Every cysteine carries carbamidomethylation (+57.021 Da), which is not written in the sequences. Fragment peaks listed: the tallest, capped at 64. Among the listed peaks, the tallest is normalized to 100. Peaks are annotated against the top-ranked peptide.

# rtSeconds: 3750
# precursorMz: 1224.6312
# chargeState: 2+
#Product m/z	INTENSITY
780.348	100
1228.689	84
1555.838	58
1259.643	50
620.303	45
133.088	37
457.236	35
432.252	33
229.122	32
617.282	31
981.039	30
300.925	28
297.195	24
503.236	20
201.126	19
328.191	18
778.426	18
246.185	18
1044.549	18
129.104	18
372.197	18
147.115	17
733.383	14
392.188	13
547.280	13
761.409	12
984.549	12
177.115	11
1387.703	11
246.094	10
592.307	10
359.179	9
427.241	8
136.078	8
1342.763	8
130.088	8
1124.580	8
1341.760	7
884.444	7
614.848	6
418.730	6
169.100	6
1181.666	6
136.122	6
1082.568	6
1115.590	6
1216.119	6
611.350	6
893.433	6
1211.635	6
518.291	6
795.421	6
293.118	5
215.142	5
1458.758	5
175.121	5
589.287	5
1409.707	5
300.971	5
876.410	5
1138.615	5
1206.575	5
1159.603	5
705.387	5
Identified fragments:
| m/z | ion |
|---|---|
| 129.104 | y1-H2O |
| 130.088 | y1-NH3 |
| 136.078 | imm(Y) |
| 147.115 | y1 |
| 169.100 | int. PA |
| 201.126 | int. VT |
| 215.142 | int. TI |
| 229.122 | int. ID |
| 246.094 | int. MN |
| 246.185 | y2 |
| 297.195 | int. PAK |
| 359.179 | int. LMN |
| 372.197 | b3 |
| 432.252 | y4 |
| 503.236 | b4 |
| 547.280 | y5 |
| 589.287 | a5 |
| 617.282 | b5 |
| 761.409 | y7 |
| 778.426 | y15^2 |
| 780.348 | b6 |
| 876.410 | b7-NH3 |
| 893.433 | b7 |
| 1216.119 | parent-NH3^2 |
| 1259.643 | y12 |
| 1458.758 | y14 |
| 1555.838 | y15 |
Suggested sequence: [-17.0265]-QFLMNYLPAKPGNMVTIDGEVK
Probability: 0.99
Lower-ranked matches: none in contention
Modified residues: cyclisation to pyroglutamate on the N-terminus | Elemental formula: C111H174N26O32S2 | Calculated monoisotopic mass: 2447.2229 Da | Intensity explained: 52% | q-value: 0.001 | Protein: tRNA-specific 2-thiouridylase MnmA (mnmA, A0A5F0N084) | Observed mass: 2447.248 Da | Residues the ladder does not order: Q1-L3, A9-K10, P11-V15, T16-I17, G19-E20

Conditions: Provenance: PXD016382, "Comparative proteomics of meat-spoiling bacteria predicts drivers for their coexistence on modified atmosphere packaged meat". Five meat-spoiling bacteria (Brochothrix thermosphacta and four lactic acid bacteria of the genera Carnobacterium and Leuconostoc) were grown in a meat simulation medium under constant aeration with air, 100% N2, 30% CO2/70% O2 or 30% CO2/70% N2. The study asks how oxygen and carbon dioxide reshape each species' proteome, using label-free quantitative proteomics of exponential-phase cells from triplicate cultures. Conditions of this sample: material: bacterial cells; medium: meat simulation medium; time: exponential growth phase. Digestion protease: trypsin. Fragment spectra were generated by HCD and measured on Q Exactive HF-X.